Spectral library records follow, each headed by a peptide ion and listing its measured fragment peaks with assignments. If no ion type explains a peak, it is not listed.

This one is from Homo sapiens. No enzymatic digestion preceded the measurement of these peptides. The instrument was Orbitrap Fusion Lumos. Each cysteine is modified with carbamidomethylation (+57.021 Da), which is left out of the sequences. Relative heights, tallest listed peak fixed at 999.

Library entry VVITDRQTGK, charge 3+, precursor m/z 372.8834
	peak 129.102 195 = y1-H2O
	peak 130.086 51 = y1-NH3
	peak 147.112 61 = y1
	peak 171.149 292 = a2
	peak 186.123 22 = y2-H2O
	peak 199.144 76 = b2
	peak 204.134 48 = y2
	peak 295.173 23 = y5++
	peak 394.206 30 = y7-H2O++
	peak 486.268 21 = int(ITDR)
	peak 589.342 81 = y5
	peak 687.336 24 = y6-NH3
	peak 704.366 136 = y6
	peak 787.407 70 = y7-H2O
	peak 788.391 108 = y7-NH3
	peak 805.415 999 = y7
	peak 901.473 22 = y8-NH3
	peak 918.500 574 = y8
	peak 1017.564 124 = y9
Match confidence: 99%

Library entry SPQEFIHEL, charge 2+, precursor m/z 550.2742
	peak 101.071 64 = Q immonium
	peak 110.071 77 = H immonium
	peak 120.080 54 = F immonium
	peak 132.102 74 = y1
	peak 157.097 185 = a2
	peak 185.092 176 = b2
	peak 226.118 76 = int(PQ)
	peak 243.133 75 = y2-H2O
	peak 258.108 35 = int(QE)
	peak 267.109 40 = int(HE)
	peak 313.150 40 = b3
	peak 398.203 183 = y3
	peak 420.205 120 = b7++
	peak 442.192 53 = b4
	peak 449.226 82 = y7-H2O++
	peak 484.725 61 = b8++
	peak 498.247 60 = y8-NH3++
	peak 511.286 76 = y4
	peak 541.267 58 = p-H2O++
	peak 589.261 67 = b5
	peak 658.354 138 = y5
	peak 702.344 56 = b6
	peak 769.383 55 = y6-H2O
	peak 787.397 155 = y6
	peak 898.431 189 = y7-NH3
	peak 915.459 272 = y7
	peak 1012.507 999 = y8
Match confidence: 99%

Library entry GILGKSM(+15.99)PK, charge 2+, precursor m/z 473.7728
	peak 129.102 71 = y1-H2O
	peak 143.118 320 = a2
	peak 147.112 11 = y1
	peak 171.113 148 = b2
	peak 186.123 20 = int(GK)
	peak 226.155 11 = b5-H2O++
	peak 244.165 48 = y2
	peak 284.196 30 = b3
	peak 303.667 11 = y5++
	peak 341.217 14 = b4
	peak 379.716 16 = y7-H2O++
	peak 391.200 14 = y3
	peak 414.234 16 = y4-CH4SO
	peak 420.190 12 = int(GKSM(+15.99))
	peak 445.263 23 = y8++
	peak 478.233 78 = y4
	peak 599.351 142 = y6-CH4SO
	peak 606.327 65 = y5
	peak 645.338 27 = y6-H2O
	peak 663.349 590 = y6
	peak 703.379 20 = b7
	peak 712.434 238 = y7-CH4SO
	peak 758.422 28 = y7-H2O
	peak 776.432 999 = y7
	peak 946.536 925 = p
Match confidence: 99%

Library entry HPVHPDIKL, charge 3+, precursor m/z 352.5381
	peak 110.071 999 = H immonium
	peak 132.102 82 = y1
	peak 185.091 34 = int(PD-CO)
	peak 213.087 251 = int(PD)
	peak 235.118 225 = b2
	peak 242.185 78 = y2-H2O
	peak 243.169 38 = y2-NH3
	peak 260.196 197 = y2
	peak 284.671 31 = y5-NH3++
	peak 306.192 25 = a3
	peak 316.176 342 = b3-H2O
	peak 326.170 101 = int(PDI)
	peak 333.159 18 = b6-H2O++
	peak 334.186 320 = b3
	peak 350.145 47 = int(HPD)
	peak 373.280 39 = y3
	peak 398.707 21 = b7++
	peak 443.250 136 = a4
	peak 453.234 34 = b4-H2O
	peak 454.266 41 = int(PDIK)
	peak 463.229 39 = int(HPDI)
	peak 471.245 103 = b4
	peak 488.307 47 = y4
	peak 546.265 166 = int(PVHPD)
	peak 585.359 233 = y5
	peak 659.348 32 = int(PVHPDI)
	peak 665.314 60 = b6-H2O
	peak 683.325 339 = b6
	peak 722.418 23 = y6
Match confidence: 99%

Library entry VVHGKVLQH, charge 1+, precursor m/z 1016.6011
	peak 110.071 145 = H immonium
	peak 156.076 185 = y1
	peak 195.088 211 = int(HG)
	peak 323.182 610 = int(HGK)
	peak 336.202 691 = b3
	peak 393.224 337 = b4
	peak 422.251 212 = int(VHGK)
	peak 496.288 268 = y4
	peak 521.317 971 = b5
	peak 602.377 708 = b6-H2O
	peak 620.389 963 = b6
	peak 681.405 309 = y6
	peak 733.473 999 = b7
	peak 818.466 405 = y7
	peak 861.526 685 = b8
Match confidence: 99%